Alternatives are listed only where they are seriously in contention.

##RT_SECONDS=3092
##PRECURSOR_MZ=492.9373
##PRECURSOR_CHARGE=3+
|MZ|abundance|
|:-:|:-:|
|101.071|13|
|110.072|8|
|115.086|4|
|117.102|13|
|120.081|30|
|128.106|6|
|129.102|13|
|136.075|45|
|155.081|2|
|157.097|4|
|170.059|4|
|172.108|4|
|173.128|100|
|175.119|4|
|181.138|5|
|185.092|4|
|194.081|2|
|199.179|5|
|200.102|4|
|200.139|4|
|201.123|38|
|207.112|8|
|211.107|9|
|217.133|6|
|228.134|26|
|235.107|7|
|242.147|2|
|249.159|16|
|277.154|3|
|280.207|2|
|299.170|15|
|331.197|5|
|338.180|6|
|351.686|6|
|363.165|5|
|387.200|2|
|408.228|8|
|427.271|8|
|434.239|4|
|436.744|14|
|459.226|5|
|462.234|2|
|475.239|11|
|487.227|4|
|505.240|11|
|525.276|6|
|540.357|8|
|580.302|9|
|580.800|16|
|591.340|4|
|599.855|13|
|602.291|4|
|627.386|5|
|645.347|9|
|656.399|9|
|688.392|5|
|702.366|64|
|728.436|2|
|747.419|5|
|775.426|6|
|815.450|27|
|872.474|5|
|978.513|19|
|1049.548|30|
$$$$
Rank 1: TVVQAYIGGIHYR (firm, 99%)
Mods: none
Monoisotopic mass: 1475.7885 Da
Explained intensity: 69%
Protein match: Plasma membrane calcium-transporting ATPase 4 (ATP2B4, P23634)
Organism: Homo sapiens
Order not fixed by the main ion series: T1-V2, V3-Q4, G9-I10
Peak identities: Q immonium = 101.071; H immonium = 110.072; Y immonium = 136.075; int(QA-28) = 172.108; a2 = 173.128; y1 = 175.119; int(QA) = 200.102; int(VQ-28) = 200.139; b2 = 201.123; int(AY-28) = 207.112; int(VQ) = 228.134; int(AY) = 235.107; int(YI-28) = 249.159; int(YI) = 277.154; int(VQA) = 299.170; y2 = 338.180; y6^2+ = 351.686; int(QAY) = 363.165; y7^2+ = 408.228; int(VQAY) = 462.234; y3 = 475.239; y9^2+ = 525.276; y10-17^2+ = 580.800; y5 = 645.347; y6 = 702.366; b7 = 775.426; y7 = 815.450; y8 = 978.513; y9 = 1049.548

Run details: The biological source of the sample is Homo sapiens. Sample conditions: extract: diGly (K-epsilon-GG) ubiquitin remnant enrichment; method: triplex SILAC (light/medium/heavy), basic reversed-phase fractionation, Q Exactive; silac mix: light lenalidomide 1 uM, medium lenalidomide 0.1 uM, heavy DMSO; fraction: 7. The data were collected using HCD fragmentation.